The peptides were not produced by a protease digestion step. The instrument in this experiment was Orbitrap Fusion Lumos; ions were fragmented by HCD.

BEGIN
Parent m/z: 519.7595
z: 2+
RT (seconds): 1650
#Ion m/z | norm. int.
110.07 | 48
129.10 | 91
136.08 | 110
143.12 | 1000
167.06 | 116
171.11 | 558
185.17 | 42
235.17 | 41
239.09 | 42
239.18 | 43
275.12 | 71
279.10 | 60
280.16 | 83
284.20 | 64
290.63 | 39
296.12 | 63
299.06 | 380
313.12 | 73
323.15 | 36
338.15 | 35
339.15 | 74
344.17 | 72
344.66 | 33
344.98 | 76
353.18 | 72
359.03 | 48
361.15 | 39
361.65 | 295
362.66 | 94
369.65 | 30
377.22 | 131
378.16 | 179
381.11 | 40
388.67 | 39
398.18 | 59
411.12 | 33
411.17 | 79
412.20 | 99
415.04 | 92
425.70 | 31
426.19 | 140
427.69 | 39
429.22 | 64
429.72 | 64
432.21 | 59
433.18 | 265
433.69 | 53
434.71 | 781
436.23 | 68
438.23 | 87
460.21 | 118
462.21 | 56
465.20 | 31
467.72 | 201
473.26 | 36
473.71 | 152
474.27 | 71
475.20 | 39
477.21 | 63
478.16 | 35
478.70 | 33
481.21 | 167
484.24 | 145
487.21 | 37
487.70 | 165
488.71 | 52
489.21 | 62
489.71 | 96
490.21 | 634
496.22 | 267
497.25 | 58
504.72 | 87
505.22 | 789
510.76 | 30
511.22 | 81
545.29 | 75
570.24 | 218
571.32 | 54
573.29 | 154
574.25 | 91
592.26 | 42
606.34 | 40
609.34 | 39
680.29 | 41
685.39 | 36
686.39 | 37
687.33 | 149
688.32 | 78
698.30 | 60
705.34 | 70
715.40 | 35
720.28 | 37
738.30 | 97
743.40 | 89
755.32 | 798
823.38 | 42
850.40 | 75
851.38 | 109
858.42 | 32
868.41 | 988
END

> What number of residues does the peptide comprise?
Peptide length = 9 residues.

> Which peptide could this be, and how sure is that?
{"AVLGQHHNY": 0.99}

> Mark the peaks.
a2 (143.12); y7 (868.41); y6 (755.32); y7 2+ (434.71); b2 (171.11); y3 (433.18); y4 (570.24); y6 2+ (378.16); y8 2+ (484.24); y7-NH3 2+ (426.19); internal GQHH (460.21); immonium Y (136.08); y7-NH3 (851.38); y6-NH3 (738.30); b7 (743.40); internal HH (275.12); internal LGQH (436.23); b8 2+ (429.22); b3 (284.20); y2 (296.12); y2-NH3 (279.10); y5 (698.30); immonium H (110.07); b6 (606.34); internal GQH (323.15); a7 (715.40); prec-H2O 2+ (510.76); y6-NH3 2+ (369.65)

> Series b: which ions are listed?
b2, b3, b6, b7 and b8.

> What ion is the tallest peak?
m/z 143.12 is labelled a2, which refers to the first 2 residues (AV), charge 1+, minus CO.

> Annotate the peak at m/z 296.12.
You are looking at y2 at m/z 296.12, which corresponds to the last 2 residues (NY), charge 1+.